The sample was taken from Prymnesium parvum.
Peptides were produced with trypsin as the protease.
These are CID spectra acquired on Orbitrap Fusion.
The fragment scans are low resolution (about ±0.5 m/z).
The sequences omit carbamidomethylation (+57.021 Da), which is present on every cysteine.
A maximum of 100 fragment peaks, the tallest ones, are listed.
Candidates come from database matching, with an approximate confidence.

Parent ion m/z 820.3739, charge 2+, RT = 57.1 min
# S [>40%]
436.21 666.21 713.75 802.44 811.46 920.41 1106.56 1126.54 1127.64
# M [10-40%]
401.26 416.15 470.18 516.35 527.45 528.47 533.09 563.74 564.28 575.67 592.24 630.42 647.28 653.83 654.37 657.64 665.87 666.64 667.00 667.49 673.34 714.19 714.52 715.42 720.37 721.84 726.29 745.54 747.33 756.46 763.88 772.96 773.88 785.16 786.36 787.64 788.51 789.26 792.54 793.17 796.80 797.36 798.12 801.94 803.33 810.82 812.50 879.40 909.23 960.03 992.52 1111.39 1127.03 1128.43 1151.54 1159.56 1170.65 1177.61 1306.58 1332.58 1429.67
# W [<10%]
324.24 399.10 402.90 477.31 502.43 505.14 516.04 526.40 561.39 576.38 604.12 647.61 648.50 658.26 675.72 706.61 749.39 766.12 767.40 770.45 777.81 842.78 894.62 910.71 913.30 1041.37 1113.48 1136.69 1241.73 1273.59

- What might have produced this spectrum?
  1. LPDHAWSSFEAHDK, 99%

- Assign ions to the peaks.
  399.10 (y3), 470.18 (y4), 920.41 (y8), 1106.56 (y9), 1177.61 (y10), 1429.67 (y12), 720.37 (b6), 894.62 (b8), 1170.65 (b10), 1241.73 (b11), 516.35 (b5-H2O), 811.46 (parent-H2O^2)

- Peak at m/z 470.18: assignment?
  m/z 470.18 is identified as y4, representing the last 4 residues (AHDK), charge 1+.

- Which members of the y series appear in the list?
  y3, y4, y8, y9, y10 and y12.